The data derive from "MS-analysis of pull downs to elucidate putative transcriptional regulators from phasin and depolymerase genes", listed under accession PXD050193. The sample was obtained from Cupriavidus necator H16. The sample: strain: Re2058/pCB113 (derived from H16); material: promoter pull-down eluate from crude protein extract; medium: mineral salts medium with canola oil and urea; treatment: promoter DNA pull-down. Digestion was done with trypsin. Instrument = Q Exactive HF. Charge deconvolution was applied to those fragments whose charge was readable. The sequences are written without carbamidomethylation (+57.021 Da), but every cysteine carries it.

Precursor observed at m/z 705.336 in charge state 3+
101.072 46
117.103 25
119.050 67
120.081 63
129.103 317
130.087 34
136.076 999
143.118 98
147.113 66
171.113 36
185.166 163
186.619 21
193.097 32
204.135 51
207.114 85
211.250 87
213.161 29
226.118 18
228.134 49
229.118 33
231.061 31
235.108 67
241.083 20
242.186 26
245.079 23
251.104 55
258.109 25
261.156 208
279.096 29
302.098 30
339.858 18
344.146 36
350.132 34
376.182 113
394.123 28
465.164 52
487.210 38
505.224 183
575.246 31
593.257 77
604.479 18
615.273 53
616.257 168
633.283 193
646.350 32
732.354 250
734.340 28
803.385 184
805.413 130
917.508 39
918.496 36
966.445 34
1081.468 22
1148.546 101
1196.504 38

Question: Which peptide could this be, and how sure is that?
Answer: VLKDEGYIDDYAVQEDGGK (prob. 99%)

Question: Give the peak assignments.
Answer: 136.076 = Y immonium; 129.103 = y1-H2O; 732.354 = y7; 261.156 = y3; 633.283 = y6; 803.385 = y8; 505.224 = y5; 616.257 = y6-NH3; 185.166 = a2; 805.413 = b7; 376.182 = y4; 1148.546 = b10; 143.118 = int(AV-CO); 207.114 = int(YA-CO); 235.108 = int(YA); 147.113 = y1; 251.104 = int(DY-CO); 615.273 = y6-H2O; 465.164 = int(DEGY); 204.135 = y2; 228.134 = int(VQ); 101.072 = Q immonium; 487.210 = y5-H2O; 1196.504 = y11; 344.146 = int(IDD); 171.113 = int(AV); 918.496 = b8; 966.445 = y9; 350.132 = int(EGY); 130.087 = y1-NH3; 229.118 = int(ID); 231.061 = int(DD); 302.098 = int(DEG); 279.096 = int(DY); 213.161 = b2; 394.123 = int(DDY); 242.186 = int(LK); 258.109 = int(QE); 245.079 = int(DE); 1081.468 = y10

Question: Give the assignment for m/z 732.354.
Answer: m/z 732.354 corresponds to y7, i.e. the last 7 residues (VQEDGGK), charge 1+.

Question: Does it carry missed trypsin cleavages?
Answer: 1, namely after K3.

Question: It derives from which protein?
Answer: Small ribosomal subunit protein uS8 (rpsH, Q0K633), residues 39 to 57.

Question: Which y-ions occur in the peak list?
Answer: y1, y2, y3, y4, y5, y6, y7, y8, y9, y10 and y11.